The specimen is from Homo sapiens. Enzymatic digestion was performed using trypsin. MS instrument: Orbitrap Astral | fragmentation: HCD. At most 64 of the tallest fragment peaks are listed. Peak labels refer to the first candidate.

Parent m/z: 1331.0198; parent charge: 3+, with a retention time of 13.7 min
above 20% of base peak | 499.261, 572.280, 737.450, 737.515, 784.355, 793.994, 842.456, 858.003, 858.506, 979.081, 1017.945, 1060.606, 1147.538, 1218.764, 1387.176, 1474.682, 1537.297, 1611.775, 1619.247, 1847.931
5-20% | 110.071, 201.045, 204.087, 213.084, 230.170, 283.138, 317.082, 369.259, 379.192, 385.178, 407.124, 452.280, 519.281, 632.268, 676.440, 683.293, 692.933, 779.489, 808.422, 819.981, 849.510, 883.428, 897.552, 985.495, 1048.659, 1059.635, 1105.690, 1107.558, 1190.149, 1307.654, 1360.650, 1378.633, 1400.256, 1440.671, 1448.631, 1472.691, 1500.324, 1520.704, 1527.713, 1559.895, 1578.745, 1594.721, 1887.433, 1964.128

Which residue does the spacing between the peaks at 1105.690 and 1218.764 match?
It works out to 113.074, which fits leucine or isoleucine (L/I) (residue mass 113.084).

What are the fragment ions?
572.28 is y4, 784.36 is y6 +PD, 883.43 is y7 +V, 1147.54 is y9 +YT, 1360.65 is y11 +NV, 1474.68 is y12 +N, 1611.78 is y13 +H, 1017.95 is y16 2+ +YME, 1387.18 is y23 2+, 737.52 is b1 +[TMTpro]-K[TMTpro], 369.26 is b1 2+, 1048.66 is b4 +VPD, 1105.69 is b5 +G, 1218.76 is b6 +L, 737.45 is b9 2+ +PSA, 793.99 is b10 2+ +L, 858.51 is b11 2+ +E, 979.08 is b13 2+ +QL, 1060.61 is b14 2+ +Y, 1594.72 is y13-NH3, 1378.63 is y23-NH3 2+, 1520.70 is y26-H2O 2+, 1619.25 is y28-NH3 2+, 692.93 is b8-H2O 2+, 849.51 is b11-H2O 2+, 110.07 is H immonium

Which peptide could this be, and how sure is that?
[TMTpro]-K[TMTpro]VPDGLPSALEQLYMEHNNVYTVPDSYFR
Conf.: very strong
Other candidates: none close

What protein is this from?
Fibromodulin (FMOD, Q06828), residues 237 to 265.

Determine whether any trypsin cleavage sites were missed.
After K1; 1 in total.